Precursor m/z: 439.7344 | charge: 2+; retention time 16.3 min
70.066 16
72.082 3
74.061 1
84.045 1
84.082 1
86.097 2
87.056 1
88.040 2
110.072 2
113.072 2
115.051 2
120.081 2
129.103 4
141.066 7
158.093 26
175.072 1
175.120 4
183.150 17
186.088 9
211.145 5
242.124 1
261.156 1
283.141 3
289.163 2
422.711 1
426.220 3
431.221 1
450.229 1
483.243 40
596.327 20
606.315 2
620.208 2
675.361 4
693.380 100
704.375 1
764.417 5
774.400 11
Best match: NAPIGHNR (prob. 99%)
Modified residues: none
Formula: C36H59N15O11
Share of listed intensity explained: 84%
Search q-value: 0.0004
Observed mass: 877.454 Da
Marked peaks: Imm-P 70.07, Imm-L/I 86.10, a1 87.06, Imm-H 110.07, a2 158.09, y1 175.12, internal PI-CO 183.15, b2 186.09, internal PI 211.15, y4(2+) 242.12, b3 283.14, y2 289.16, y3 426.22, parent-NH3(2+) 431.22, y4 483.24, y5 596.33, y6 693.38, y7 764.42

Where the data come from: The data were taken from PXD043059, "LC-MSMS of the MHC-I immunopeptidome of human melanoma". Biological source: Homo sapiens. Recorded for this sample: extract: MHC class I immunoprecipitated peptides. The spectra come from peptides that were not subjected to protease digestion. The spectra were recorded on orbitrap.